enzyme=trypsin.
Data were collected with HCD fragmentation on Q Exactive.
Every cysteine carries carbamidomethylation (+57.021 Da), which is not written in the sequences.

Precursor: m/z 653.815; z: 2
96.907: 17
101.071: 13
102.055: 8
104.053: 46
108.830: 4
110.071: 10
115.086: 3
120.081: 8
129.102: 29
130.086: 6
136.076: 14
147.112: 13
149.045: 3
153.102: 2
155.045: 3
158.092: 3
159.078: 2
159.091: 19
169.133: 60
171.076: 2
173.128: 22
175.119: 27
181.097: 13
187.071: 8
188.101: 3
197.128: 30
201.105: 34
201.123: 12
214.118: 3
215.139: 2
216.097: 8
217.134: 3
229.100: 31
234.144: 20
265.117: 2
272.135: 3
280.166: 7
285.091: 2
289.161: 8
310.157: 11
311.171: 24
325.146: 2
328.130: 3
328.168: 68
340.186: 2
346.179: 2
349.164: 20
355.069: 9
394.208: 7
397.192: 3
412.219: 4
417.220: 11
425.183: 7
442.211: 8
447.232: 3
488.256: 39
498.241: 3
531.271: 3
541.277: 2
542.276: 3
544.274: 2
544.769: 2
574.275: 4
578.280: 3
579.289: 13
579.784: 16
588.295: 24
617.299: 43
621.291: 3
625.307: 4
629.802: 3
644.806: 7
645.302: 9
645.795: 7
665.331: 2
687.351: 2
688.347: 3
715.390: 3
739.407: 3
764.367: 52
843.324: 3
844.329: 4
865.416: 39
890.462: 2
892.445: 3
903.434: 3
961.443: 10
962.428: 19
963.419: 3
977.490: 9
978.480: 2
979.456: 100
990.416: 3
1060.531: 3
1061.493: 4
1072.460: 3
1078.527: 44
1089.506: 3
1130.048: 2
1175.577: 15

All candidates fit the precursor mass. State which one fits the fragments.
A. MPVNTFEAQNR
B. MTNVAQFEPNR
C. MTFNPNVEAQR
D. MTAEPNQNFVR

A

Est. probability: 99%
Matched peaks: 101.07 imm(Q), 102.06 imm(E), 104.05 imm(M), 120.08 imm(F), 158.09 y1-NH3, 169.13 internal PV-CO, 175.12 y1, 188.10 internal NT-CO, 197.13 internal PV, 201.11 a2, 214.12 internal VN, 216.10 internal NT, 229.10 b2, 272.14 y2-NH3, 289.16 y2, 310.16 b3-H2O, 311.17 internal PVN, 328.17 b3, 412.22 internal PVNT, 417.22 y3, 425.18 b4-NH3, 442.21 b4, 488.26 y4, 579.29 y10-H2O^2, 579.78 y10-NH3^2, 588.30 y10^2, 617.30 y5, 644.81 parent-H2O^2, 645.30 parent-NH3^2, 764.37 y6, 865.42 y7, 961.44 y8-H2O, 962.43 y8-NH3, 979.46 y8, 1061.49 y9-NH3, 1078.53 y9, 1175.58 y10